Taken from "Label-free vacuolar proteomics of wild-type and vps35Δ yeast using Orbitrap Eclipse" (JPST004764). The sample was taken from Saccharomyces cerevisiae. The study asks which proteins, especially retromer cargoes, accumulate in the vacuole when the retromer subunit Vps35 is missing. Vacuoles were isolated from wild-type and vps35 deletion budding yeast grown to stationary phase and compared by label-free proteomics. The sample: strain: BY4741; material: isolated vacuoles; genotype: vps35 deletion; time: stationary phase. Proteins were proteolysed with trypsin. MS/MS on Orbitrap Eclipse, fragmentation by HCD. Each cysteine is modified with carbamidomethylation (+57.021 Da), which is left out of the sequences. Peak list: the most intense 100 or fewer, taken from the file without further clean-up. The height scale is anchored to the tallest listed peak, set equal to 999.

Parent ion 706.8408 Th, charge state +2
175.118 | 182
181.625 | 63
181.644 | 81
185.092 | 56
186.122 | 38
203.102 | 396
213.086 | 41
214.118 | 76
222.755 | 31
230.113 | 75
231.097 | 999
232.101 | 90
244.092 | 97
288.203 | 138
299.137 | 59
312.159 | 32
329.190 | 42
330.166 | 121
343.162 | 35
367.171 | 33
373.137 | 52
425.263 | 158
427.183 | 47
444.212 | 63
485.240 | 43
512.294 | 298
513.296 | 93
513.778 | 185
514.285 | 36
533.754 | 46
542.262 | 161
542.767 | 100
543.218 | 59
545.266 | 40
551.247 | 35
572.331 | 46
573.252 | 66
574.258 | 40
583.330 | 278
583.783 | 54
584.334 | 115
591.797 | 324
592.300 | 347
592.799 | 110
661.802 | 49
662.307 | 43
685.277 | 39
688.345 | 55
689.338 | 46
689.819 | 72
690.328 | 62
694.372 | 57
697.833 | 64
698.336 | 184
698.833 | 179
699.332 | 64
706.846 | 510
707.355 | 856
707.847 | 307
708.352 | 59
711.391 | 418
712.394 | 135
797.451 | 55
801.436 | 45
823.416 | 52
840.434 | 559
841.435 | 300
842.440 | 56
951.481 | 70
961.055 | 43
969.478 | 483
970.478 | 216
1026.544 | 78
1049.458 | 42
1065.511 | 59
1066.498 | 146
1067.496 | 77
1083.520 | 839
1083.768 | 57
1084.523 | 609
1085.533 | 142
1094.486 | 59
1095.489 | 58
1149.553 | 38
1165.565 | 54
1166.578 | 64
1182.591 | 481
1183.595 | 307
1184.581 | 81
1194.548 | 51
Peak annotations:
175.118,y_1
186.122,internal VN-CO
203.102,a_2
213.086,b_2-H2O
214.118,internal VN
231.097,b_2
232.101,b_2 M+1
244.092,internal NE
288.203,y_2
312.159,b_3-H2O
330.166,b_3
343.162,internal EVN
373.137,internal NEE
425.263,y_3
427.183,b_4-NH3
444.212,b_4
485.240,y_8^2
512.294,y_4
513.296,y_4 M+1
533.754,y_9-NH3^2
542.262,y_9^2
542.767,y_9^2 M+1
573.252,b_5
574.258,b_5 M+1
583.330,y_5
584.334,y_5 M+1
591.797,y_10^2
592.300,y_10^2 M+1
592.799,y_10^2 M+2
697.833,parent-H2O^2
698.336,parent-NH3^2
698.833,parent-NH3^2 M+1
699.332,parent-NH3^2 M+2
706.846,parent^2
711.391,y_6
712.394,y_6 M+1
840.434,y_7
841.435,y_7 M+1
842.440,y_7 M+2
969.478,y_8
970.478,y_8 M+1
1065.511,y_9-H2O
1066.498,y_9-NH3
1067.496,y_9-NH3 M+1
1083.520,y_9
1084.523,y_9 M+1
1085.533,y_9 M+2
1165.565,y_10-NH3
1166.578,y_10-NH3 M+1
1182.591,y_10
1183.595,y_10 M+1
Matches:
* TEVNEEQASHLR | 0.99
Modified residues: none
Theoretical neutral mass: 1411.6692 Da
Precursor mass error: -1.5 ppm
Peptide ends: one end was not made by the enzyme
Order not shown by the fragments: T1-E2